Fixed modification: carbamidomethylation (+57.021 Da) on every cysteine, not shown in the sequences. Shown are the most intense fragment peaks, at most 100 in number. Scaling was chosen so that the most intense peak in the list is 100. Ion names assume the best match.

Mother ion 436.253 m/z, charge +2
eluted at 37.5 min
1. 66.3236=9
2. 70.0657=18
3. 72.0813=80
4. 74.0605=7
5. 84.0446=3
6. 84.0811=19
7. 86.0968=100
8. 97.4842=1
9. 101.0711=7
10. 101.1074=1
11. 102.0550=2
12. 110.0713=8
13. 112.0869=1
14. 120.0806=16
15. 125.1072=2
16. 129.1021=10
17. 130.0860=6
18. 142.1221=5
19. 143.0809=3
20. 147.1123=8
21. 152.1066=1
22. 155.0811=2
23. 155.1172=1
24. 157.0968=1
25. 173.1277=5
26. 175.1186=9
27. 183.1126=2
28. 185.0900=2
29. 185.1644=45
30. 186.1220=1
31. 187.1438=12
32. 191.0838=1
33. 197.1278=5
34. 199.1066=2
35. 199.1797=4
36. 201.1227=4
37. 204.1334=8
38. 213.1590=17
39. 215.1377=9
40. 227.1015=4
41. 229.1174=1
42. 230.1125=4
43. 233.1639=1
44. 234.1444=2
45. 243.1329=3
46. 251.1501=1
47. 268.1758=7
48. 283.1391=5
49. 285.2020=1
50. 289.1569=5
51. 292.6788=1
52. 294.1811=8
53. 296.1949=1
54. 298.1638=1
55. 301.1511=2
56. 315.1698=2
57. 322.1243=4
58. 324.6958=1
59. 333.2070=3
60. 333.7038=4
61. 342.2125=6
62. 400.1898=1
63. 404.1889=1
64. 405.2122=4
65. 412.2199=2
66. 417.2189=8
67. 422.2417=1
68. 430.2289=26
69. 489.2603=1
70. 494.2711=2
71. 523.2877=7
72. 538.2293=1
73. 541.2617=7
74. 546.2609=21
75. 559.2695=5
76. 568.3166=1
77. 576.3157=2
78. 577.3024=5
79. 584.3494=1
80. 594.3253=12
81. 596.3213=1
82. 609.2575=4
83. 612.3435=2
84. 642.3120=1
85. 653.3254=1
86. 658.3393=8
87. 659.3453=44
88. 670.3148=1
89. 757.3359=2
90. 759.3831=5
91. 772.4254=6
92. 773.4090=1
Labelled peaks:
72.0813 → imm V
84.0446 → imm E-18
86.0968 → imm L/I
101.0711 → imm Q
102.0550 → imm E
112.0869 → imm R-17
175.1186 → y1
185.1644 → a2
213.1590 → b2
243.1329 → internal-IE
400.1898 → y3-17
417.2189 → y3
546.2609 → y4
642.3120 → y5-17
659.3453 → y5
772.4254 → y6
Best hit: VLIEQNR (0.95)
Modifications: none; Formula: C37H66N12O12; Intensity explained: 50%; Measured neutral mass: 870.491 Da
Looks chimeric with: LTVEPEGK, 2+, precursor 436.74. Ions: y1 147.1123, y2 204.1334, b2 215.1377, y4 430.2289, y5 559.2695, y6 658.3393, y7 759.3831

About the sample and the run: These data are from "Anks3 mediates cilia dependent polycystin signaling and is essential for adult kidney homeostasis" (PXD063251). The sample originates from Mus musculus. Conditions of this sample: strain: Pkd1 flox/flox; Pax8rtTA; TetOCre; material: primary kidney cell culture; extract: anti-Anks3 immunoprecipitate, 75 kDa gel band. The proteins had been digested by trypsin. Instrument: Q Exactive Plus.